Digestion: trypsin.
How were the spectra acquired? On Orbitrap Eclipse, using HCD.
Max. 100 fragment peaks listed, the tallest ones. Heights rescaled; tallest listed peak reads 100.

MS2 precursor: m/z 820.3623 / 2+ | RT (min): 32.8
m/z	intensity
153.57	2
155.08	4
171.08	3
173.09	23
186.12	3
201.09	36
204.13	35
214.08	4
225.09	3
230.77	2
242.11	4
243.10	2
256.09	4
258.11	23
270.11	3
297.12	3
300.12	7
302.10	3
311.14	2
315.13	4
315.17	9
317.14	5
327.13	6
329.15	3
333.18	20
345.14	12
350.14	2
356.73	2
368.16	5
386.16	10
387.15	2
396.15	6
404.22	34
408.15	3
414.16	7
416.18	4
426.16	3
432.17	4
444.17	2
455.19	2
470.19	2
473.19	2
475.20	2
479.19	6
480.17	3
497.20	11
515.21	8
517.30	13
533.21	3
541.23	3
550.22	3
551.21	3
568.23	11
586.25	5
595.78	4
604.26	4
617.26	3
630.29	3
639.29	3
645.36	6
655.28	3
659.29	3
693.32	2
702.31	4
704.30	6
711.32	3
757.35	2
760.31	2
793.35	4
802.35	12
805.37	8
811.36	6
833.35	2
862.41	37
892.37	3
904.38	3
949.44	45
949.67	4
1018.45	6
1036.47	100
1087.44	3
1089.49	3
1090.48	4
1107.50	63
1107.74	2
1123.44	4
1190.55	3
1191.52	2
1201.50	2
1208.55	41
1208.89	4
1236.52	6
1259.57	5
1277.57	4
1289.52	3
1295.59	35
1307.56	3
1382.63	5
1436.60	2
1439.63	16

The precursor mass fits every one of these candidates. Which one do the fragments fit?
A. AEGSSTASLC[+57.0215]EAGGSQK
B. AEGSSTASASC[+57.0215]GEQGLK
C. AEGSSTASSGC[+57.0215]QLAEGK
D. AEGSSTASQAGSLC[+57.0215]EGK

(C)

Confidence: 99%
Identified fragments: 173.09 a2, 186.12 y2-H2O, 201.09 b2, 204.13 y2, 258.11 b3, 315.17 y3-H2O, 317.14 a4, 327.13 b4-H2O, 333.18 y3, 345.14 b4, 404.22 y4, 414.16 b5-H2O, 432.17 b5, 515.21 b6-H2O, 517.30 y5, 533.21 b6, 586.25 b7-H2O, 595.78 y12-H2O 2+, 604.26 b7, 639.29 y13-H2O 2+, 645.36 y6, 711.32 y15-H2O 2+, 760.31 b9-H2O, 805.37 y7, 811.36 p-H2O 2+, 862.41 y8, 949.44 y9, 1018.45 y10-H2O, 1036.47 y10, 1089.49 y11-H2O, 1090.48 y11-NH3, 1107.50 y11, 1123.44 b12, 1190.55 y12-H2O, 1191.52 y12-NH3, 1208.55 y12, 1236.52 b13, 1277.57 y13-H2O, 1295.59 y13, 1307.56 b14, 1382.63 y14, 1436.60 b15, 1439.63 y15